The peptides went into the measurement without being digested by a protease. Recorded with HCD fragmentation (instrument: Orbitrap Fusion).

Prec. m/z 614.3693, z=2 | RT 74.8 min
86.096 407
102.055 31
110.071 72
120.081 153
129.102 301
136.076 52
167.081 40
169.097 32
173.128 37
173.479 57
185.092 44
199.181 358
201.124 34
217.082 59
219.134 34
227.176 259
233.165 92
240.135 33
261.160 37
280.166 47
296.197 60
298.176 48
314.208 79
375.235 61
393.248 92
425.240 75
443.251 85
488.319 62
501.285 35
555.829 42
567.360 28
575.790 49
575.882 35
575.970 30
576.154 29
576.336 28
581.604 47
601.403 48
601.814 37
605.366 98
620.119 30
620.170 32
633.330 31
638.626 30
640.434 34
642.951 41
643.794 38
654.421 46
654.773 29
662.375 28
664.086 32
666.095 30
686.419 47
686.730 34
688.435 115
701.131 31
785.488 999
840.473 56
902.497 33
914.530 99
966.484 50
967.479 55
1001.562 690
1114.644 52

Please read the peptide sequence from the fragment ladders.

The neutral mass is 1226.724 Da for the 2+ precursor at m/z 614.3693.

The y series is read from the C-terminus and starts from water plus a proton (19.018):
y2 219.134: +200.116 = a gap that could be L/I + S, or T + V
y3 375.235: +156.101 = R
y4 488.319: +113.084 = L/I
y5 601.403: +113.084 = L/I
y6 688.435: +87.032 = S
y7 785.488: +97.053 = P
y8 914.530: +129.042 = E
y9 1001.562: +87.032 = S
y10 1114.644: +113.082 = L/I
Interval from the last y ion to the full peptide (MH+): 113.09 = L/I

b ions in order from the N-terminus, measured from a proton (1.007):
b2 227.176: +226.169 = a gap consistent with L/I + L/I
b3 314.208: +87.032 = S
b4 443.251: +129.043 = E

Together the steps give LLSEPSLLR[200.116 Da], with each open stretch written as its mass. Read L as L or I.

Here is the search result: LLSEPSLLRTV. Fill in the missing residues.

TV accounts for the 200.116 gap (calc. 200.116).
The whole peptide comes to 1226.723 Da, against 1226.724 measured.

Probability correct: 99%
Fragment matches: 86.096 [L/I immonium], 102.055 [E immonium], 167.081 [internal PS-H2O], 185.092 [internal PS], 199.181 [a2], 201.124 [y2-H2O], 217.082 [internal SE], 219.134 [y2], 227.176 [b2], 280.166 [internal PSL-H2O], 296.197 [b3-H2O], 298.176 [internal PSL], 314.208 [b3], 375.235 [y3], 393.248 [y7 2+], 425.240 [b4-H2O], 443.251 [b4], 488.319 [y4], 501.285 [y9 2+], 555.829 [b10 2+], 567.360 [internal PSLLR], 601.403 [y5], 605.366 [parent-H2O 2+], 688.435 [y6], 785.488 [y7], 914.530 [y8], 1001.562 [y9], 1114.644 [y10]